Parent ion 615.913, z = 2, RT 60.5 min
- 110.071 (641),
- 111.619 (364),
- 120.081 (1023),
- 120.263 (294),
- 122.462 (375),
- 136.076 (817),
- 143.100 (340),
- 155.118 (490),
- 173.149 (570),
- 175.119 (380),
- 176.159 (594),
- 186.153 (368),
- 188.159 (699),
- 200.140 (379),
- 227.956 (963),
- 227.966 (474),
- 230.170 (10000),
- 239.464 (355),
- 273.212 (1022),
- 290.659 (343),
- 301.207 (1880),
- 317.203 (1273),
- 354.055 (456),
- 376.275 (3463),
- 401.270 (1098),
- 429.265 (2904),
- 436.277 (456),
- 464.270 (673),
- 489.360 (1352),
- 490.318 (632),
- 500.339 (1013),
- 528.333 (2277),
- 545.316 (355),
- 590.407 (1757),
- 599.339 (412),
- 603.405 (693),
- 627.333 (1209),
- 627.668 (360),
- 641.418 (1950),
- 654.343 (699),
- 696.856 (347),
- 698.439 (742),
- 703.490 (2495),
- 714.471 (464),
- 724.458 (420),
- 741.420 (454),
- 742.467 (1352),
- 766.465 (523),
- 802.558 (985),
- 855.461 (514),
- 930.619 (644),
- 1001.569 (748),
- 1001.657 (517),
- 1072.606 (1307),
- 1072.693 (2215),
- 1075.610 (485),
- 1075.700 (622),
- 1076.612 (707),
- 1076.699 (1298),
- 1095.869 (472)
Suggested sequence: [TMT6plex]-AQVLTLK[TMT6plex]
Estimated confidence: near certain, 99%
Not ruled out: nothing close
Chemical formula: C51[13C]8H105N11[15N]2O14
Calculated monoisotopic mass: 1229.8113 Da
Intensity explained: 56%
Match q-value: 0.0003
Measured neutral mass: 1229.811 Da
Fragment assignments: intact tag (230.170); y1 (376.275); b2 (429.265); y4 (703.490); b3 (528.333); b4 (641.418); b1 (301.207); y3 (590.407); y2 (489.360); b5 (742.467); a2 (401.270); a1 (273.212); a3 (500.339); y5 (802.558); y6 (930.619); a5 (714.471); b5-H2O (724.458)

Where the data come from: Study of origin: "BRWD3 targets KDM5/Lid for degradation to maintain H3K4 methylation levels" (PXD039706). The sample analysed here came from Drosophila melanogaster. Experimental condition: material: embryos; time: 18-24 h after egg laying; extract: anti-HA immunoprecipitation; mixed conditions: BRWD3-HA IP and Oregon-R control IP, 3 replicates each. Digest: trypsin. MS2 spectra: HCD, acquired on Orbitrap Fusion.